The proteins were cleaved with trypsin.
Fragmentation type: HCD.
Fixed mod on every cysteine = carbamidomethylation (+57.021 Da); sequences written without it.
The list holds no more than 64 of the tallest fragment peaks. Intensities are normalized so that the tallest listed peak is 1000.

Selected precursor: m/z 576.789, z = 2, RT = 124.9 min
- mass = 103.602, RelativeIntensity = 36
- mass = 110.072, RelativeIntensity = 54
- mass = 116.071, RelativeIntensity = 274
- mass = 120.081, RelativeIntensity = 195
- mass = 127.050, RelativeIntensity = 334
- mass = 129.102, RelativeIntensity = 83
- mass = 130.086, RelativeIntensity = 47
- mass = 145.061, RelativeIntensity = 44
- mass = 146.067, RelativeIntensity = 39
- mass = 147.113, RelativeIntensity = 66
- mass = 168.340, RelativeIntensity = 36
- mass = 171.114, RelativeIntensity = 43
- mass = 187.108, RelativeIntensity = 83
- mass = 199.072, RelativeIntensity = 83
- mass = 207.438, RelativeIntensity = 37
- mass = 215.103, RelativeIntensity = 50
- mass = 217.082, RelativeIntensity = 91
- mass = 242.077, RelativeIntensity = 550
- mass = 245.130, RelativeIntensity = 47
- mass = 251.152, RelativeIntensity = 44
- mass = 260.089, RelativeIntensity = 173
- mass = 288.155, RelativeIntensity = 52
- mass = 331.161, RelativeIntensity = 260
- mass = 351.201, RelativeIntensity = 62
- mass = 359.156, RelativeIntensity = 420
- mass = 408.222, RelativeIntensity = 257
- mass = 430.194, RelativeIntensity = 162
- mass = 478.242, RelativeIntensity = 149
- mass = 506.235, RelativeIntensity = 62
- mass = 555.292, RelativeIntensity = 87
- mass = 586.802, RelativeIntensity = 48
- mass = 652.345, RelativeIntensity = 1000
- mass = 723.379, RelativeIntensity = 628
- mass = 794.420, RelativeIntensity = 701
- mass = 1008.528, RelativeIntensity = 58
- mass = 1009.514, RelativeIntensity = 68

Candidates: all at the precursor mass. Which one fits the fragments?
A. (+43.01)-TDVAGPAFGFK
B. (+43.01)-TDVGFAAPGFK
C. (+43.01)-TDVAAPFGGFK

C, sequence (+43.01)-TDVAAPFGGFK.

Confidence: 0.99
Labelled peaks: {"y1+": 147.11, "y3+": 351.20, "y4+": 408.22, "y5+": 555.29, "y6+": 652.35, "y7+": 723.38, "y8+": 794.42, "y10+": 1008.53, "b1+": 145.06, "b2+": 260.09, "b3+": 359.16, "b4+": 430.19, "y1-H2O+": 129.10, "y1-NH3+": 130.09, "b2-H2O+": 242.08, "a3+": 331.16, "int(VA)": 171.11, "int(DV-CO)": 187.11, "int(DV)": 215.10, "int(PF)": 245.13, "immonium F": 120.08}